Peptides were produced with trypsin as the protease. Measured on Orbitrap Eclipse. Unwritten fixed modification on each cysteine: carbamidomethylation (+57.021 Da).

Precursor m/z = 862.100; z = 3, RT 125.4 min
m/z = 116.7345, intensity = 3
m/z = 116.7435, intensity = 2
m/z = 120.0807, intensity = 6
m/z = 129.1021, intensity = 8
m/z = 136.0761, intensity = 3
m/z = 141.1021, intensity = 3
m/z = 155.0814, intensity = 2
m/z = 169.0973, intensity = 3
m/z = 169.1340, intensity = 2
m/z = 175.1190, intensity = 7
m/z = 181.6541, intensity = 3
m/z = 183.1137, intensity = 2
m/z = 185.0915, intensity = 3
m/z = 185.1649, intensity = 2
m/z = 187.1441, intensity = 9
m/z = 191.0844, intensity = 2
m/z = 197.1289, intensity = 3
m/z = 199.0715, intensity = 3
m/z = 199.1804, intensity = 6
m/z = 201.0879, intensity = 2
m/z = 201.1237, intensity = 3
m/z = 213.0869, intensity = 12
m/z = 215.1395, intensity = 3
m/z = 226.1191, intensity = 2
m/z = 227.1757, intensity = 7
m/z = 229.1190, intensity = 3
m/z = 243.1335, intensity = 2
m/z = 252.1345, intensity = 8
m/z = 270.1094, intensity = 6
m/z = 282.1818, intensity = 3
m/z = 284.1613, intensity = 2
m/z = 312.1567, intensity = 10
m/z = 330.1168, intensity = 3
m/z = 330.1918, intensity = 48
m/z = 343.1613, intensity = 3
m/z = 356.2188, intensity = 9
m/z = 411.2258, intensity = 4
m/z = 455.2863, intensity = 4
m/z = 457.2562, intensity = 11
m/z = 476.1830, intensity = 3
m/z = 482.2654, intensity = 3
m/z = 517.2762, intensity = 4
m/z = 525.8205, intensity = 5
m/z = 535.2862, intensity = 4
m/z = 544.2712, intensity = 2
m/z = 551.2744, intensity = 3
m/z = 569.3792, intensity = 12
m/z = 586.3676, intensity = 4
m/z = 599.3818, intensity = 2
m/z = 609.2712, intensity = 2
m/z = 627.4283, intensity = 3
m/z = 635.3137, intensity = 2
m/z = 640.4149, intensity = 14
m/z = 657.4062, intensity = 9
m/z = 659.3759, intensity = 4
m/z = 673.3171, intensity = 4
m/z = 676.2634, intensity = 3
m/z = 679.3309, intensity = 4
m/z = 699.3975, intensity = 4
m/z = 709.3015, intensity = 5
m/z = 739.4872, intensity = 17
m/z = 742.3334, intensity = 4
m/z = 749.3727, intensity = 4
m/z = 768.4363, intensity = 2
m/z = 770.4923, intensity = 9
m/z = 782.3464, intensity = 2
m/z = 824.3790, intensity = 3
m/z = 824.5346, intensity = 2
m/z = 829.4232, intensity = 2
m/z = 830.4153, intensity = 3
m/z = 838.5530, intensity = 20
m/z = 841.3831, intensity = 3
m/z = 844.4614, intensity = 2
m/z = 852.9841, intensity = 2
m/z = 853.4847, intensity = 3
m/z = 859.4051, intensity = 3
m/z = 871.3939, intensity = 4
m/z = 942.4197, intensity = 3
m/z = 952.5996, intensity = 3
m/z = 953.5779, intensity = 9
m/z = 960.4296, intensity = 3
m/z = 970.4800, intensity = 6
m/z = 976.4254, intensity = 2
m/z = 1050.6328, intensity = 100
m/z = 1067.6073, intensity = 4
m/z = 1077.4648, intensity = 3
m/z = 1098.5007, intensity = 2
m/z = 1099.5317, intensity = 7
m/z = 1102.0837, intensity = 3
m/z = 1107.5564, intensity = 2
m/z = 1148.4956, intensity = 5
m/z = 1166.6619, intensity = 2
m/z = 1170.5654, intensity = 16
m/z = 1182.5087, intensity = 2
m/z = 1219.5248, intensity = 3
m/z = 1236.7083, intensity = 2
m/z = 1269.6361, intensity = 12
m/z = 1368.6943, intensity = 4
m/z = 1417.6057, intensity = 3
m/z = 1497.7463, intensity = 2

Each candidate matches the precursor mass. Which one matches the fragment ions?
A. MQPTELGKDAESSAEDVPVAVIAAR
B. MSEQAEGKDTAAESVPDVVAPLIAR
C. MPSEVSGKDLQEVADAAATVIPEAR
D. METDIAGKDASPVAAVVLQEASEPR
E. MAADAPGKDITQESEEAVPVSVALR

Answer: B, MSEQAEGKDTAAESVPDVVAPLIAR. b and y ions matched in the spectrum: 1 for A, 13 for B, 1 for C, 1 for D and 2 for E.

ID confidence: almost certain
Ions assigned: 175.1190 is y1 | 191.0844 is a2 | 282.1818 is int APL | 284.1613 is int SVP | 312.1567 is int VPD | 330.1168 is b3-H2O | 411.2258 is int VPDV | 476.1830 is b4 | 482.2654 is int PDVVA | 525.8205 is y10²⁺ | 569.3792 is y5 | 640.4149 is y6 | 676.2634 is b6 | 709.3015 is b14-H2O²⁺ | 739.4872 is y7 | 838.5530 is y8 | 953.5779 is y9 | 1050.6328 is y10 | 1077.4648 is b10 | 1148.4956 is b11 | 1219.5248 is b12 | 1417.6057 is b14-H2O
Likely also present: LLEVVAESDEHLLEK [z=2] - 227.1757 is b2 | 356.2188 is b3 | 455.2863 is b4 | 970.4800 is y8 | 1099.5317 is y9 | 1170.5654 is y10 | 1269.6361 is y11 | 1497.7463 is y13